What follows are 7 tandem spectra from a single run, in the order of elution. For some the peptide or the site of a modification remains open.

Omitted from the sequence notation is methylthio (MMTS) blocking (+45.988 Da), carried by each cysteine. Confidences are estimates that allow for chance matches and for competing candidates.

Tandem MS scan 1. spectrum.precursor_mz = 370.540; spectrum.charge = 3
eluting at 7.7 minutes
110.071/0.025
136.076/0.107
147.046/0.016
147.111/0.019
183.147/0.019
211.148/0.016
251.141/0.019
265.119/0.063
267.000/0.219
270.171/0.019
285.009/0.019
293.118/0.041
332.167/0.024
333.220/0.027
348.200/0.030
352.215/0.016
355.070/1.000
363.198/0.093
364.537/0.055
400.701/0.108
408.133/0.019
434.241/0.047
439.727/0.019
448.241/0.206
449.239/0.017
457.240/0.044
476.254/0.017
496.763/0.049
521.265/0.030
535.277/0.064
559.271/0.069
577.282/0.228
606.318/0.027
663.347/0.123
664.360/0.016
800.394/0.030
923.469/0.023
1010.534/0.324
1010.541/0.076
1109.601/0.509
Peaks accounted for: 363.20 is y3+; 434.24 is y4+; 535.28 is y5+; 606.32 is y6+; 663.35 is y7+; 332.17 is y7++; 800.39 is y8+; 400.70 is y8++; 457.24 is y9++; 1010.54 is y10+; 448.24 is y9-H2O++; 496.76 is y10-H2O++; 364.54 is prec-H2O+++; 1109.60 is prec+; 348.20 is int PLH; 476.25 is int PLHGA; 110.07 is immonium H; 664.36 is y7+ 13C
Sequence: VPLHGATASTR (confident)
Modifications: none
Molecular formula: C47H80N16O15
Species: Trypanosoma brucei
Order not fixed by the main ion series: S9-R11

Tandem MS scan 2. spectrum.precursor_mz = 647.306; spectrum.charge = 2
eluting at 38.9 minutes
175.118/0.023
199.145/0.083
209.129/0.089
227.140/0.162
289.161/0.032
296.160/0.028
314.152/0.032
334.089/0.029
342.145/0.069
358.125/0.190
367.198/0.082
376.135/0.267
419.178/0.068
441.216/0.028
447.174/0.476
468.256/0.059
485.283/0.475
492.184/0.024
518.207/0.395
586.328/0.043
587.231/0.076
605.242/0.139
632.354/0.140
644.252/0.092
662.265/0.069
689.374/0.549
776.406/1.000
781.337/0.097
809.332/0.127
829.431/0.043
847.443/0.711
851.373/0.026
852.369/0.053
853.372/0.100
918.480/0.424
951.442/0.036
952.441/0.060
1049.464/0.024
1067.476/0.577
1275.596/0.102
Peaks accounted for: no ion series assigned
Sequence: no reliable match

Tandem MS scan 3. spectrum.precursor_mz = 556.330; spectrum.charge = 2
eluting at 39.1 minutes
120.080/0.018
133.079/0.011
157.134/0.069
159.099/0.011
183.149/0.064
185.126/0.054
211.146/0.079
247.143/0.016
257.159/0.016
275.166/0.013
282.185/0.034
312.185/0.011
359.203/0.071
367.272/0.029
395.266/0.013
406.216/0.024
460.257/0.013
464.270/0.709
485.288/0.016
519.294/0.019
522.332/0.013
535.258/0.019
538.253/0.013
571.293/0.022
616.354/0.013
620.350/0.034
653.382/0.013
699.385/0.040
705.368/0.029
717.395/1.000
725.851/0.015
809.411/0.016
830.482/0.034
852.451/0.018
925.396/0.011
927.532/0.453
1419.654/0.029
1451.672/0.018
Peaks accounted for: 275.17 is y2+; 406.22 is y3+; 519.29 is y4+; 620.35 is y5+; 717.40 is y6+; 359.20 is y6++; 830.48 is y7+; 927.53 is y8+; 464.27 is y8++; 185.13 is b2+; 282.19 is b3+; 395.27 is b4+; 257.16 is y2-H2O+; 699.39 is y6-H2O+; 157.13 is a2+; 367.27 is a4+; 183.15 is int LP-CO; 211.15 is int LP; 522.33 is int PLPTL; 571.29 is int PTLMQ
Sequence: ALPLPTLMQK (confident)
Modifications: none
Molecular formula: C51H90N12O13S
Species: Trypanosoma brucei
Order not fixed by the main ion series: A1-L2, Q9-K10

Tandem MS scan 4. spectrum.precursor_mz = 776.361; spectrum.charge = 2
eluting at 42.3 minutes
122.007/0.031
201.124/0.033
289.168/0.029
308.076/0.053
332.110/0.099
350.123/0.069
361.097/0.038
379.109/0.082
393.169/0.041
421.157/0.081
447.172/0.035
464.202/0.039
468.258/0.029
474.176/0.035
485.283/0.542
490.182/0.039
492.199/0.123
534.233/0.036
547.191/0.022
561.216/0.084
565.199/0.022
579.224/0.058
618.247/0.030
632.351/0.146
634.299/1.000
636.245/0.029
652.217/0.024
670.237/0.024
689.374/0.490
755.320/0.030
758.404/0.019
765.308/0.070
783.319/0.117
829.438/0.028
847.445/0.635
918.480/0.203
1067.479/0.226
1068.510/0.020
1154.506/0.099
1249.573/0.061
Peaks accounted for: no ion series assigned
Sequence: unassigned

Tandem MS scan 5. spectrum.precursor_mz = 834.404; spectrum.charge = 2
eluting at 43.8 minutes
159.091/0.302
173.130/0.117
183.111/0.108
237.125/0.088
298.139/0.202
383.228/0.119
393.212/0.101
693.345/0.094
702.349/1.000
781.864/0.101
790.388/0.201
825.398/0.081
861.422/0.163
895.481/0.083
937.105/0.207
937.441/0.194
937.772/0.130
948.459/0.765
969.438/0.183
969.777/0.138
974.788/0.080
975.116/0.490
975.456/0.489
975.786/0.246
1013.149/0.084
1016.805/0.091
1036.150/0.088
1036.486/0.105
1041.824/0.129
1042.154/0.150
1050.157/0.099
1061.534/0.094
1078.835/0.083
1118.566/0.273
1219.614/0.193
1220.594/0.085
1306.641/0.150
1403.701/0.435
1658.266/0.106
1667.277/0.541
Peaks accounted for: 790.39 is y6+; 861.42 is y7+; 948.46 is y8+; 1061.53 is y9+; 1118.57 is y10+; 1219.61 is y11+; 1306.64 is y12+; 1403.70 is y13+; 702.35 is y13++; 1036.49 is b11+; 693.35 is y13-H2O++; 237.13 is a2+; 825.40 is prec-H2O++
Sequence: YTPSTGISAGTFFYR (confident)
Modifications: none
Molecular formula: C78H110N18O23
Species: Trypanosoma brucei
Order not fixed by the main ion series: Y1-T2, G10-T11, F12-R15

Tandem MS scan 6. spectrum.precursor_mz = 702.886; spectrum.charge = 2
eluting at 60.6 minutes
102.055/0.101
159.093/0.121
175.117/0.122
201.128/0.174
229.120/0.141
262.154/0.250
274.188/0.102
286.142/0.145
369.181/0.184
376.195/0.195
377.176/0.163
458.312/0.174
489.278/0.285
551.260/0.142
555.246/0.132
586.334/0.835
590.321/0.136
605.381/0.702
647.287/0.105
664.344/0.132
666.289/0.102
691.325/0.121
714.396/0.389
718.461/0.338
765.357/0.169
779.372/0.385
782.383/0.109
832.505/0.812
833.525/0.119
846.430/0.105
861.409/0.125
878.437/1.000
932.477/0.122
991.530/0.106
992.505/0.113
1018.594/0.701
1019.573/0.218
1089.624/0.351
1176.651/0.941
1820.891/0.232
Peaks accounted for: 175.12 is y1+; 274.19 is y2+; 458.31 is y4+; 605.38 is y5+; 718.46 is y6+; 832.51 is y7+; 1018.59 is y8+; 1089.62 is y9+; 1176.65 is y10+; 229.12 is b2+; 369.18 is b4-H2O+; 555.25 is b5-H2O+; 782.38 is b7-H2O+; 102.06 is a1+; 201.13 is a2+; 159.09 is immonium W
Sequence: EVSAWNIFALVR (confident)
Modifications: none
Molecular formula: C66H101N17O17
Species: Trypanosoma brucei
Order not fixed by the main ion series: E1-V2, A9-L10

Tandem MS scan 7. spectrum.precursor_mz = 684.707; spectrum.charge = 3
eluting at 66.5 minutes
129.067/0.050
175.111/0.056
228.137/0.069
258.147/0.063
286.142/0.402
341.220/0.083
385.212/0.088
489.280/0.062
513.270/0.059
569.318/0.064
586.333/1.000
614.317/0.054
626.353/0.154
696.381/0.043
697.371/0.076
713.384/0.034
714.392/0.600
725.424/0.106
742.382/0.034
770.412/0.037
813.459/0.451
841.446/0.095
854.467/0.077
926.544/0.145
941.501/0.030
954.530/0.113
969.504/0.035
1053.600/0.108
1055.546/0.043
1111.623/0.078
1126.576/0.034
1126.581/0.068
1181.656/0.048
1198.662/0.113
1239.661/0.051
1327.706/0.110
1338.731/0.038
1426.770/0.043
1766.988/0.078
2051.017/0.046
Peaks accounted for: no ion series assigned
Sequence: no reliable match

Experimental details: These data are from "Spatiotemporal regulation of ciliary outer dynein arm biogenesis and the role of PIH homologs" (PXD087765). Taxon: Trypanosoma brucei. Sample conditions: genotype: PIH1D1 RNAi knockdown. Proteolysis: trypsin. Spectra were acquired on TripleTOF 5600.